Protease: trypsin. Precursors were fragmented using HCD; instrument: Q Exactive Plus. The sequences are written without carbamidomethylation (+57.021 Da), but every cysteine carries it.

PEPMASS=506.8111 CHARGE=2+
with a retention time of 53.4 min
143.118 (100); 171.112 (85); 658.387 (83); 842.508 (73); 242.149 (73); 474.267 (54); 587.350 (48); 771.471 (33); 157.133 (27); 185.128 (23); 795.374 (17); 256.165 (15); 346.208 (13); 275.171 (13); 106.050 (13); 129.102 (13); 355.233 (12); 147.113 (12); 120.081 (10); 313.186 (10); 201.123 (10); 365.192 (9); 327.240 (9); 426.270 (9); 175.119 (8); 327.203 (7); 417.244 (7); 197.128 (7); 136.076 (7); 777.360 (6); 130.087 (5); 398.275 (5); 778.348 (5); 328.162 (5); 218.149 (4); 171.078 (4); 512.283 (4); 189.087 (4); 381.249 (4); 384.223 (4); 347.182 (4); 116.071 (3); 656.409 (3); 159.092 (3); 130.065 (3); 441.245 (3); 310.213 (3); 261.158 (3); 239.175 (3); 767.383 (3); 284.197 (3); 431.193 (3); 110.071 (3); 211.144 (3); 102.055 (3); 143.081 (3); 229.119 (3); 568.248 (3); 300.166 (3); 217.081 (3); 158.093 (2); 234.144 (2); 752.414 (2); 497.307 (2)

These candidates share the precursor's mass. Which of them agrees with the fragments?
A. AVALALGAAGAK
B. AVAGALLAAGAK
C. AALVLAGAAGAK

A
In terms of matched b and y ions, the counts are 14 for A, 9 for B and 10 for C.

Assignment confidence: firm
Ions assigned:
- 129.102: y1-H2O
- 130.087: y1-NH3
- 143.081: AA internal
- 143.118: a2
- 147.113: y1
- 157.133: AL-CO internal
- 171.112: b2
- 185.128: AL internal
- 201.123: y2-NH3
- 218.149: y2
- 242.149: b3
- 256.165: ALA internal
- 275.171: y3
- 284.197: VAL internal
- 313.186: ALGA internal
- 327.240: a4
- 346.208: y4
- 355.233: b4
- 398.275: a5
- 417.244: y5
- 426.270: b5
- 474.267: y6
- 587.350: y7
- 658.387: y8
- 771.471: y9
- 842.508: y10